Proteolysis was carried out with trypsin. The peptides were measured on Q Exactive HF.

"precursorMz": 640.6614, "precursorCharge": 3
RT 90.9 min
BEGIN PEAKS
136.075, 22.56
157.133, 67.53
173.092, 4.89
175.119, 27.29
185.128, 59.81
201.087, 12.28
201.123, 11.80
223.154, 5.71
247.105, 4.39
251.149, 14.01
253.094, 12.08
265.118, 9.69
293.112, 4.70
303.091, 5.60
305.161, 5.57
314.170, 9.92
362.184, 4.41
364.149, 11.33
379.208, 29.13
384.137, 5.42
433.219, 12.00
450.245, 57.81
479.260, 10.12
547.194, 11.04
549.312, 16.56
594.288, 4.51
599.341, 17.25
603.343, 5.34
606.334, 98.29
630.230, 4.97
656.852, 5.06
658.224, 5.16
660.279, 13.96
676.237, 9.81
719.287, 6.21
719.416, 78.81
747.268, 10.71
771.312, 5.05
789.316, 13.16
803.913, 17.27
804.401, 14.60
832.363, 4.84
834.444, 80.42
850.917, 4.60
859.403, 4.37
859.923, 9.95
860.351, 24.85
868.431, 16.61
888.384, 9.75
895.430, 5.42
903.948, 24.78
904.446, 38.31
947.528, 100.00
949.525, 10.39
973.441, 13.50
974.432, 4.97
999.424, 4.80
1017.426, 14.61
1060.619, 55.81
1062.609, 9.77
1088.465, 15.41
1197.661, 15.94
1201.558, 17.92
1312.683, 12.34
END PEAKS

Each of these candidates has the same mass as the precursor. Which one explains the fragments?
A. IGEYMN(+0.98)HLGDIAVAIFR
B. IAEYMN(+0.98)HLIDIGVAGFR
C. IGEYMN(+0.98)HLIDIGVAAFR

Result: B, IAEYMN(+0.98)HLIDIGVAGFR. A count of matched b and y ions gives 2 for A, 19 for B and 2 for C.

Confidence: firm
Assignments: y1 175.119; y3 379.208; y4 450.245; y5 549.312; y6 606.334; y7 719.416; y8 834.444; y9 947.528; y10 1060.619; y11 1197.661; y11²⁺ 599.341; y12²⁺ 656.852; y15²⁺ 868.431; y16²⁺ 903.948; b2 185.128; b3 314.170; b7 860.351; b8 973.441; b10 1201.558; y2-NH3 305.161; y3-NH3 362.184; y4-NH3 433.219; y16-NH3²⁺ 895.430; a2 157.133; a7 832.363; internal AE-CO 173.092; internal AE 201.087; internal HL-CO 223.154; internal HL 251.149; internal N(+0.98)H 253.094; internal EY-CO 265.118; internal EY 293.112; internal AEY 364.149; internal N(+0.98)HLI 479.260; internal YMN(+0.98)H 547.194; immonium Y 136.075; y16²⁺ 13C 904.446